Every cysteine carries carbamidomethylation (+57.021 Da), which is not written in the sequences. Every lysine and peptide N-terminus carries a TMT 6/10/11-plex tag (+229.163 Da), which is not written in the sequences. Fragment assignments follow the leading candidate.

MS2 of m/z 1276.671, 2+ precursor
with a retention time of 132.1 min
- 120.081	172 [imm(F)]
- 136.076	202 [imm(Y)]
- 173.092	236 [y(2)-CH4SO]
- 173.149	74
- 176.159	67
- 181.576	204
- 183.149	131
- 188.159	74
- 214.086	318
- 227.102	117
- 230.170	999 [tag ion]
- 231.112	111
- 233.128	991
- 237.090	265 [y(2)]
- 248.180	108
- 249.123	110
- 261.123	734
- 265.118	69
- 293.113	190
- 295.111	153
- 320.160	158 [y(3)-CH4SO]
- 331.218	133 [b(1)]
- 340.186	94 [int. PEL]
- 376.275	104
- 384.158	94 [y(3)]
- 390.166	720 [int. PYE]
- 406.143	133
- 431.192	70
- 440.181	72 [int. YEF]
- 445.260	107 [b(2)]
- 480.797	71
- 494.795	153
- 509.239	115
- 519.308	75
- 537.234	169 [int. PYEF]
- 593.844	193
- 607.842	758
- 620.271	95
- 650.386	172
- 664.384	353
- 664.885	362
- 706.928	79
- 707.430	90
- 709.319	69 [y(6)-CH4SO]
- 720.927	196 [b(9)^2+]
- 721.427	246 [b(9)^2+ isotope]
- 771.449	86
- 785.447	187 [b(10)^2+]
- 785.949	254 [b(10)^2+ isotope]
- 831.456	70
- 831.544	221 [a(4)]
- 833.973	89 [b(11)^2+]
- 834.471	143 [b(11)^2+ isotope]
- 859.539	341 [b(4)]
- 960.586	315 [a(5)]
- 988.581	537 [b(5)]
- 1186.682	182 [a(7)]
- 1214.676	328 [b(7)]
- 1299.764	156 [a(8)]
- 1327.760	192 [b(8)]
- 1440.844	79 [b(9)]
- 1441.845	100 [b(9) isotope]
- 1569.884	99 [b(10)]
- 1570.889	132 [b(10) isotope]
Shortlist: {"TNGKEPELLEPIPYEFM(+15.99)A": "near certain"}
Elemental formula: C111[13C]8H184N22[15N]2O35S
Monoisotopic mass: 2551.3286 Da
Matched intensity: 53%
Bonds covered: 11 of 17
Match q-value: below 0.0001
From protein: Large ribosomal subunit protein eL21 (Rpl21, O09167)
Residues: 143-160
Taxon: Mus musculus
Observed mass: 2551.327 Da
Stretches of unproven order: G3-K4, P6-E7, I12-E15, M17-A18

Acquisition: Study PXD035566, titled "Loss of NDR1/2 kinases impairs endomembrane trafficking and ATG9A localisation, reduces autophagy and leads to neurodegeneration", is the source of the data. The sample is from Mus musculus. Recorded for this sample: strain: C57BL/6J background; material: hippocampus; time: postnatal day 20; extract: total proteome (phospho-enrichment flow-through), high-pH reversed-phase fraction; tmt mix: 5 control and 5 Ndr1/2 double knockout hippocampi; fraction: high-pH fraction 4. Digestion of the proteins employed trypsin. Fragmentation by HCD; spectra measured on Orbitrap Eclipse.